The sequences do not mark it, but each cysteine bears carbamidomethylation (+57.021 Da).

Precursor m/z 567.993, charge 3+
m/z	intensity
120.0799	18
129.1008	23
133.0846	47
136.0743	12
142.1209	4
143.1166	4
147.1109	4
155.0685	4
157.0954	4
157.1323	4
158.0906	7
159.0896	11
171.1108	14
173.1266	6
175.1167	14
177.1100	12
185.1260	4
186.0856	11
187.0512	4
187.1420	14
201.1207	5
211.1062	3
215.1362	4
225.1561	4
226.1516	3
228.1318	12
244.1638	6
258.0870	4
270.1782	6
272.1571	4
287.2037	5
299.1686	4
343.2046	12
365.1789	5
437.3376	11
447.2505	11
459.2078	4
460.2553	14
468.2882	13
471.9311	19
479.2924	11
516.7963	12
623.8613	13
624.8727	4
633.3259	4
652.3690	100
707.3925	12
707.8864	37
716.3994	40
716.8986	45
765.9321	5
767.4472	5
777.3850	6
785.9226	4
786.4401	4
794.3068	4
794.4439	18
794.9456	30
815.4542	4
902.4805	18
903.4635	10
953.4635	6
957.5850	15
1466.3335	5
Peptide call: LGVQGLTISGYLRPAR picked at isotope +1
Probability correct: 90%
Alternatives: nothing close
Molecular formula: C76H129N23O21; Calculated mass: 1699.9733 Da; From protein: Zinc finger ZZ-type and EF-hand domain-containing protein 1 (ZZEF1, O43149); Protein's organism: Homo sapiens; Residues whose order the peaks leave open: L6-T7, S9-R13, P14-A15
Peak labels: internal-GV-CO (129.1008) | Imm-Y (136.0743) | a2 (143.1166) | internal-GV (157.0954) | y1-NH3 (158.0906) | b2 (171.1108) | internal-IS-CO (173.1266) | y1 (175.1167) | internal-QG (186.0856) | internal-LT-CO (187.1420) | internal-IS (201.1207) | internal-LT (215.1362) | internal-VQ (228.1318) | b3 (270.1782) | internal-GLT (272.1571) | internal-QGL (299.1686) | y3 (343.2046) | y8 2+ (460.2553) | y9 2+ (516.7963) | y11 2+ (623.8613) | y12 2+ (652.3690) | y13-H2O 2+ (707.3925) | y13-NH3 2+ (707.8864) | y13 2+ (716.3994) | y13 2+ iso1 (716.8986) | y14 2+ (765.9321) | y15-NH3 2+ (785.9226) | y15 2+ (794.4439) | y15 2+ iso1 (794.9456) | y8-NH3 (902.4805)

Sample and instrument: Organism of origin: Homo sapiens. Cleavage enzyme: trypsin. Fragmented using HCD.